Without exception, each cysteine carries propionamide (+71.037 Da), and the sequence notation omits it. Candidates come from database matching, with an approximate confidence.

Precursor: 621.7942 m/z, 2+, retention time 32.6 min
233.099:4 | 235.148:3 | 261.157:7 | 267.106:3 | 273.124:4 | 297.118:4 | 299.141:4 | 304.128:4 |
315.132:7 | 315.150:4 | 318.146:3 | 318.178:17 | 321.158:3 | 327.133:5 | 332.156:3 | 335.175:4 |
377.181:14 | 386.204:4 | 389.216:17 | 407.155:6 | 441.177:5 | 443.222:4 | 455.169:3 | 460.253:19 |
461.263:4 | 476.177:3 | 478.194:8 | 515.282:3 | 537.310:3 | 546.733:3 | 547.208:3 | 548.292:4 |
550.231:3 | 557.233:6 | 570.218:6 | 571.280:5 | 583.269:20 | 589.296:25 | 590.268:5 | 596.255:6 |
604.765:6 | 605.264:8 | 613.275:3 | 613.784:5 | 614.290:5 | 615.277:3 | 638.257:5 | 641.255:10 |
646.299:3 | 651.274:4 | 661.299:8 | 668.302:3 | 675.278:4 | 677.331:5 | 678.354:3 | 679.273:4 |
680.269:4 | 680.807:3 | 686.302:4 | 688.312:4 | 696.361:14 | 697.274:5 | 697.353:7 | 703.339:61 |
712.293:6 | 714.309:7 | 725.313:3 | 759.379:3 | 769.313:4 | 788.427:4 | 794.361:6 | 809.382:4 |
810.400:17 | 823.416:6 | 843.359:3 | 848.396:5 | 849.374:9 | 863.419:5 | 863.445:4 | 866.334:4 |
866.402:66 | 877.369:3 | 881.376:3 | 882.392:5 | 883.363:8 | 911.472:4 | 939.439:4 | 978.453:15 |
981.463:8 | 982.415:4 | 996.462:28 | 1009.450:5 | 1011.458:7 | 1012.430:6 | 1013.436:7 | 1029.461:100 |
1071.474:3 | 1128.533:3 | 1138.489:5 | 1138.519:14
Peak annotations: 261.16 = y2 +NK | 318.18 = y3 +G | 389.22 = y4 +A | 460.25 = y5 +A | 589.30 = y6 +E | 703.34 = y7 +N | 866.40 = y8 +Y | 1029.46 = y9 +Y | 1128.53 = y10 +V | 377.18 = b3 +NVY | 443.22 = y5-NH3 | 571.28 = y6-H2O | 848.40 = y8-H2O | 849.37 = y8-NH3 | 1011.46 = y9-H2O | 1012.43 = y9-NH3 | 613.28 = prec-NH3++ | 297.12 = internal NEA-H2O | 299.14 = internal YY-CO | 315.13 = internal NEA | 327.13 = internal YY | 407.16 = internal YNE | 441.18 = internal YYN | 478.19 = internal YNEA | 570.22 = internal YYNE | 1013.44 = y9-NH3 isotope
Rank 1: NVYYNEAAGNK
Confidence: 99%
Formula: C54H79N15O19
Monoisotopic mass: 1241.5677 Da
Precursor error: +5.0 ppm
Intensity explained: 51%
Bond coverage: 9 of 10
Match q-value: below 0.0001
Protein: Tubulin beta-2A chain (TUBB2A, Q13885)
Residues: 48-58
Termini: one end was not made by the enzyme
Order not fixed by the main ion series: N10-K11

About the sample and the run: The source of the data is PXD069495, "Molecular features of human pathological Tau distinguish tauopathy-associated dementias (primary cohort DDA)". The analysed material came from Homo sapiens. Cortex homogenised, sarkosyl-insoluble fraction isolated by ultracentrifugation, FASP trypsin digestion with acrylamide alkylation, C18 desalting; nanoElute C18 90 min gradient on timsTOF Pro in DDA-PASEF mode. The peptides result from digestion with trypsin. Spectra were acquired on timsTOF Pro.